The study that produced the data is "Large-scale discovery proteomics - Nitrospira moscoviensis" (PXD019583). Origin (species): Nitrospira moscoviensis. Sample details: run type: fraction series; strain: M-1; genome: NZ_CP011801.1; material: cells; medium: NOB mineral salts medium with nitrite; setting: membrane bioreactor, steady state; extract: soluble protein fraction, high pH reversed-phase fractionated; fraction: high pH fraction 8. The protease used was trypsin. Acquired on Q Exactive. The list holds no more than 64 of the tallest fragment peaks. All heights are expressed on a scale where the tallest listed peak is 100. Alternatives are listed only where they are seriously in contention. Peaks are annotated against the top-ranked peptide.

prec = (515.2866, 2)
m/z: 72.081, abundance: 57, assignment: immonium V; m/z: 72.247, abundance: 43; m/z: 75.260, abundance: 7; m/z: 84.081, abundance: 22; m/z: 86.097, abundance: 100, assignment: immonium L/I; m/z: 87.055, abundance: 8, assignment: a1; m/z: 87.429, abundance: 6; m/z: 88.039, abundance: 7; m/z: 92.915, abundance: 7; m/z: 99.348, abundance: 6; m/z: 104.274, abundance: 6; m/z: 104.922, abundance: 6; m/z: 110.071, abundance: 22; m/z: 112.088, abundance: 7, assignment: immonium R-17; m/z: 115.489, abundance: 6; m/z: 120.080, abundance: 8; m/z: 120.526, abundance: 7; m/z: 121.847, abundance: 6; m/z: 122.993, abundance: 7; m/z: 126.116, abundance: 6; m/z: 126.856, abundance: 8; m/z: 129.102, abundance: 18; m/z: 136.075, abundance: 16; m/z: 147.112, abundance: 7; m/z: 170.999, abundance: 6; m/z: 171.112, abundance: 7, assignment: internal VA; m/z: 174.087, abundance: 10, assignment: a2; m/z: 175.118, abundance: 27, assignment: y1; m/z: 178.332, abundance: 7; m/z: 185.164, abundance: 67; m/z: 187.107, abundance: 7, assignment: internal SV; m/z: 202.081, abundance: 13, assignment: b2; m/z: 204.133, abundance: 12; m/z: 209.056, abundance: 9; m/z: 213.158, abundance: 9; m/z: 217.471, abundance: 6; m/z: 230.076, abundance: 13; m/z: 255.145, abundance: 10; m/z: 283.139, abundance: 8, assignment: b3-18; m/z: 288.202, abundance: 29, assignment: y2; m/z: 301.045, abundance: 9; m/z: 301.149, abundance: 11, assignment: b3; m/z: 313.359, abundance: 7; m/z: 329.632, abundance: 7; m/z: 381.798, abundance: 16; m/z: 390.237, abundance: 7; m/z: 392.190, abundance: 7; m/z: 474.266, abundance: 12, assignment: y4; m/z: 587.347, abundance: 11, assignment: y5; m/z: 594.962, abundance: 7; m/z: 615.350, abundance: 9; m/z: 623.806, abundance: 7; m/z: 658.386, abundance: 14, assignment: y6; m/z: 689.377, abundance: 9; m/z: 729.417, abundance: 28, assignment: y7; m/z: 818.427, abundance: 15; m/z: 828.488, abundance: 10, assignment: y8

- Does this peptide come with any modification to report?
  No, there is none to report.

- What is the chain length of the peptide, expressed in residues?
  It has 10 residues.

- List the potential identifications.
  NSVAAIGEIR
Reliability: almost certain

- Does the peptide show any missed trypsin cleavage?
  No missed cleavages.

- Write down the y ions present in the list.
  y1, y2, y4, y5, y6, y7 and y8.

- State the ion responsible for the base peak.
  Ion immonium L/I is the peak at m/z 86.097: the immonium ion of leucine or isoleucine.

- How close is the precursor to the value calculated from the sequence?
  A theoretical m/z of 515.2880 puts the error at -2.7 ppm.